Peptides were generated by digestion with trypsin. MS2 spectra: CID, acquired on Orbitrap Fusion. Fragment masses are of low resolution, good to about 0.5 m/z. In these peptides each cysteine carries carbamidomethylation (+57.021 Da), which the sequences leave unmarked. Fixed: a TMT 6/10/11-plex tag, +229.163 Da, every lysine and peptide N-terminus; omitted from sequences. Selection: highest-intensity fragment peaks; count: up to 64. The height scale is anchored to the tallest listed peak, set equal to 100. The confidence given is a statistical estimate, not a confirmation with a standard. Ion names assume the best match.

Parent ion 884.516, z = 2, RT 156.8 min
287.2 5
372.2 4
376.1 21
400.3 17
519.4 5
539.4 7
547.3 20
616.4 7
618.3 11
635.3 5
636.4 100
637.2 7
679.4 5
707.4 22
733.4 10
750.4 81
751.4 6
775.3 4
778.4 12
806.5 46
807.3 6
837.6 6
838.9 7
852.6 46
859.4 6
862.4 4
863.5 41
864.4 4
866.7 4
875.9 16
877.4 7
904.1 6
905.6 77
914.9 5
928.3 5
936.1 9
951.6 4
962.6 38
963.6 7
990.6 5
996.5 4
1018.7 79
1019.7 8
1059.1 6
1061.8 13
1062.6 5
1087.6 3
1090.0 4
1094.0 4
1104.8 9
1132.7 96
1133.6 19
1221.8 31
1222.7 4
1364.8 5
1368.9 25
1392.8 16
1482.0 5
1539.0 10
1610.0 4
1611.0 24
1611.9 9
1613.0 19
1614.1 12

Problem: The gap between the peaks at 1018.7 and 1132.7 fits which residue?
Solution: The separation is 114.0, consistent with asparagine (N) at residue mass 114.0.

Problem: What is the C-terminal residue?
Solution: The residue is lysine (K).

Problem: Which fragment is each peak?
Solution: 376.1 (y1 +K) | 539.4 (y2 +Y) | 636.4 (y3 +P) | 750.4 (y4 +N) | 863.5 (y5 +I) | 962.6 (y6 +V) | 1061.8 (y7 +V) | 1221.8 (y8 +C) | 1368.9 (y9 +F) | 1482.0 (y10 +L) | 287.2 (b1 +G) | 400.3 (b2 +L) | 547.3 (b3 +F) | 707.4 (b4 +C) | 806.5 (b5 +V) | 905.6 (b6 +V) | 1018.7 (b7 +I) | 1132.7 (b8 +N) | 1392.8 (b10 +PY) | 618.3 (y3-18) | 733.4 (y4-17) | 372.2 (a2) | 519.4 (a3) | 679.4 (a4) | 778.4 (a5) | 990.6 (a7) | 1104.8 (a8) | 1364.8 (a10) | 875.9 (precursor-18^2) | 751.4 (y4 isotope) | 807.3 (b5 isotope) | 864.4 (y5 isotope) | 963.6 (y6 isotope) | 1019.7 (b7 isotope) | 1062.6 (y7 isotope) | 1133.6 (b8 isotope) | 1222.7 (y8 isotope)

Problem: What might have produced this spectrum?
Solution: GLFCVVINPYK (99%)

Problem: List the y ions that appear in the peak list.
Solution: y1, y2, y3, y4, y5, y6, y7, y8, y9 and y10.

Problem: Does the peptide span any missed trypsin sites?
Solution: Count: 0.

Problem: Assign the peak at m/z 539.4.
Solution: That peak, m/z 539.4, is y2: the last 2 residues (YK), charge 1+.